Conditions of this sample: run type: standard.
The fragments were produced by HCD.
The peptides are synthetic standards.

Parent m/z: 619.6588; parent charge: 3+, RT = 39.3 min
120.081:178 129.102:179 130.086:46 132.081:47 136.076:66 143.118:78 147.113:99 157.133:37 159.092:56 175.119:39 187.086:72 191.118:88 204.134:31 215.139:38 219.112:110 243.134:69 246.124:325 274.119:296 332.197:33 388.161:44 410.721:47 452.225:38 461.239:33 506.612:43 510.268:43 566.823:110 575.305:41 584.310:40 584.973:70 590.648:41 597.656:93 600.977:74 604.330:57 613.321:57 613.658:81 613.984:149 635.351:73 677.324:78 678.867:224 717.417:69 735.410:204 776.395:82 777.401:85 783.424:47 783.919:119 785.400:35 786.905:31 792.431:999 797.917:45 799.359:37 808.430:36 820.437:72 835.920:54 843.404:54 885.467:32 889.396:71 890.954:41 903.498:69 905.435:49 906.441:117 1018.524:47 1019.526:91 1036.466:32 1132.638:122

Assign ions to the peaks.
mz,ion
147.113,y1 +K
204.134,y2 +G
1132.638,y10
566.823,y10^2
635.351,y11^2 +H
678.867,y12^2 +S
735.410,y13^2 +I
792.431,y14^2 +N
885.467,y15^2 +W
590.648,y15^3
274.119,b2 +SW
388.161,b3 +N
129.102,y1-H2O
130.086,y1-NH3
783.424,y14-H2O^2
783.919,y14-NH3^2
246.124,a2
613.658,parent-H2O^3
613.984,parent-NH3^3
452.225,internal NISH
120.081,imm(F)
159.092,imm(W)

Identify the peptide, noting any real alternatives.
SWNISHPQLSDKLFGK (confidence 99%)